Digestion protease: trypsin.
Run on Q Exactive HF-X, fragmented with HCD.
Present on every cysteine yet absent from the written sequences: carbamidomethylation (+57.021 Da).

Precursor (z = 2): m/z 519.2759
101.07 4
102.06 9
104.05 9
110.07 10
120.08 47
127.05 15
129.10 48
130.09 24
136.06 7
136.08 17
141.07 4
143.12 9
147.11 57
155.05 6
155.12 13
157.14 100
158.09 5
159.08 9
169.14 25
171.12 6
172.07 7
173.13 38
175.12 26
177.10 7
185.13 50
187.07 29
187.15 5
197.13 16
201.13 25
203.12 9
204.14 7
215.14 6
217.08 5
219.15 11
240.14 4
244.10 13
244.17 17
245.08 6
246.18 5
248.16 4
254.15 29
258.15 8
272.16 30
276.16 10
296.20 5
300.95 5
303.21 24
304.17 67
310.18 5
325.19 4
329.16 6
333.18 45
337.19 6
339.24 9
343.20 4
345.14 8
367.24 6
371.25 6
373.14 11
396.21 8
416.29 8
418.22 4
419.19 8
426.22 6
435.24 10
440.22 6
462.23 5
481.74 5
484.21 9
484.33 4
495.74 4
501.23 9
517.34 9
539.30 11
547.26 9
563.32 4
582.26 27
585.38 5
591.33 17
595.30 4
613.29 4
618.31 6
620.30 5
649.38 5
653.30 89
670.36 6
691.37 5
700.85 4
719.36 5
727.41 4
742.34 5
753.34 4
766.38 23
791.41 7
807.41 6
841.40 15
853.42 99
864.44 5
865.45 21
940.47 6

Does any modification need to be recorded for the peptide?
None.

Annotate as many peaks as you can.
y1 = 175.12 | y2 = 304.17 | y3 = 419.19 | y4 = 582.26 | y5 = 653.30 | y6 = 766.38 | y7 = 853.42 | b2 = 185.13 | b3 = 272.16 | y1-NH3 = 158.09 | b3-H2O = 254.15 | b4-H2O = 367.24 | a2 = 157.14 | a3 = 244.17 | Imm-E = 102.06 | Imm-Y = 136.08

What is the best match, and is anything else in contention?
ALSIAYDER - 0.99

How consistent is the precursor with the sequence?
Calculated m/z 519.2667 implies an error of +17.6 ppm.